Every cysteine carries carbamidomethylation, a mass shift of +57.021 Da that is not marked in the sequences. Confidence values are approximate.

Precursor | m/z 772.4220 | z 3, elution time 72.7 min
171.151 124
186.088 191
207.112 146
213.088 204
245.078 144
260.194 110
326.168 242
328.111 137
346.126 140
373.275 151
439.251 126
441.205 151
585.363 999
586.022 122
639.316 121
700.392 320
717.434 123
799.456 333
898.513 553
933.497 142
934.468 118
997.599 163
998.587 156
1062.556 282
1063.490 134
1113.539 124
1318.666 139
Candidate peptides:
* KLIQAYTDEAGQVVVDPDIIK (99%)
Modifications: none; Mass error: +0.9 ppm; Share of listed intensity explained: 70%; Organism: Streptococcus pneumoniae; Observed mass: 2314.244 Da; Residues the ladder does not order: K1-Y6, T7-D8, A10-Q12, P17-D18, I20-K21
Assigned peaks:
171.151 124 ?
186.088 191 int GQ
207.112 146 ?
213.088 204 int DP
245.078 144 int DE
260.194 110 y2
326.168 242 ?
328.111 137 ?
346.126 140 int TDE
373.275 151 y3
439.251 126 ?
441.205 151 ?
585.363 999 y5
586.022 122 ?
639.316 121 ?
700.392 320 y6
717.434 123 b6
799.456 333 y7
898.513 553 y8
933.497 142 b8
934.468 118 ?
997.599 163 y9
998.587 156 ?
1062.556 282 b9
1063.490 134 ?
1113.539 124 ?
1318.666 139 b12

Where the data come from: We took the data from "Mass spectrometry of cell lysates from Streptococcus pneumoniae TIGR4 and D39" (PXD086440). Species in the dataset: Streptococcus pneumoniae TIGR4 and Streptococcus pneumoniae D39. Filtered lysates separated on Superdex 75 SEC; fractions 4-5 concentrated (10 kDa cutoff), run on 12% SDS-PAGE, Coomassie-stained bands excised and trypsin-digested; LC-MS/MS on Q Exactive HF. The digesting enzyme was trypsin. Measurements were performed with Q Exactive HF as the instrument.